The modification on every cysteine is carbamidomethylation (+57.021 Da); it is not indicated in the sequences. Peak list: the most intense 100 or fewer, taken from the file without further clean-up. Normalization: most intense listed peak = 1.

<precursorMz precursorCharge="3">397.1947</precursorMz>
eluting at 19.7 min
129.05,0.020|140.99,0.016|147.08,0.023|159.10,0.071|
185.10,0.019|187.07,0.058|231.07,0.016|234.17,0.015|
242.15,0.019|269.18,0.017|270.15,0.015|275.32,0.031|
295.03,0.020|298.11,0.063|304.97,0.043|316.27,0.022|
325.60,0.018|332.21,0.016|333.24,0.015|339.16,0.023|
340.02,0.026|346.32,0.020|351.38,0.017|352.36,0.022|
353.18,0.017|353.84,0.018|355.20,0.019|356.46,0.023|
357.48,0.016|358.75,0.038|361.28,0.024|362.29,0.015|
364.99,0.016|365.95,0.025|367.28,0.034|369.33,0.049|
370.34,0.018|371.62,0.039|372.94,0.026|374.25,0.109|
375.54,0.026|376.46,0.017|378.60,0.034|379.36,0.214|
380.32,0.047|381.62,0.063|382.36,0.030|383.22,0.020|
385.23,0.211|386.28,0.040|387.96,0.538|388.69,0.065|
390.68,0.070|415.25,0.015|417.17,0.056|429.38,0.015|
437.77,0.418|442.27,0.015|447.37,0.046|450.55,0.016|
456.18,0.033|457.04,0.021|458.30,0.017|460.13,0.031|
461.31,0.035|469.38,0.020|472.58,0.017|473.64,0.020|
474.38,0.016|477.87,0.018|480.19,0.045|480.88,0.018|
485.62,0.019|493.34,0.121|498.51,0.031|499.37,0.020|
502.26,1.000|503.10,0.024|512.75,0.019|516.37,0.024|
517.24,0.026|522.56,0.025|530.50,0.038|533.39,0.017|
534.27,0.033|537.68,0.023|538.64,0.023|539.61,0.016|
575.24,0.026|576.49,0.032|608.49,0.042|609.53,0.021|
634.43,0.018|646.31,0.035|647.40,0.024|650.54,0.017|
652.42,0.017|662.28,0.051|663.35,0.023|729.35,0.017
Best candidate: DAEVNAEADKK, 99%
PTMs: none | Molecular formula: C48H80N14O21 | Monoisotopic mass: 1188.5622 Da | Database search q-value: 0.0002 | From protein: Chaperone protein DnaK (dnaK, A6QHC3) | Protein positions: 488-498 | Precursor neutral mass: 1188.562 Da | Order taken from the database: D1-A2, N5-E7, A8-D9
Peak identities:
  147.08 y1 +K
  275.32 y2 +K
  461.31 y4 +AD
  387.96 y7²⁺ +NAE
  437.77 y8²⁺ +V
  502.26 y9²⁺ +E
  187.07 b2 +DA
  379.36 y7-H2O²⁺
  493.34 y9-H2O²⁺

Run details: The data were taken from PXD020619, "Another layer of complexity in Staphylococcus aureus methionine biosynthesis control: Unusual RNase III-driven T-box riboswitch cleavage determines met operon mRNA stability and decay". The sample originates from Staphylococcus aureus subsp. aureus str. Newman. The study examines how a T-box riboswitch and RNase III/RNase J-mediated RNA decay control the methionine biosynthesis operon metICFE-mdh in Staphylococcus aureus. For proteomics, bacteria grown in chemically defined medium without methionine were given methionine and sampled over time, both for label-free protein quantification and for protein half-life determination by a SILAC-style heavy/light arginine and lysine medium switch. Protease used: trypsin. The experiment used CID for fragmentation. Fragment m/z values are accurate only to about 0.5.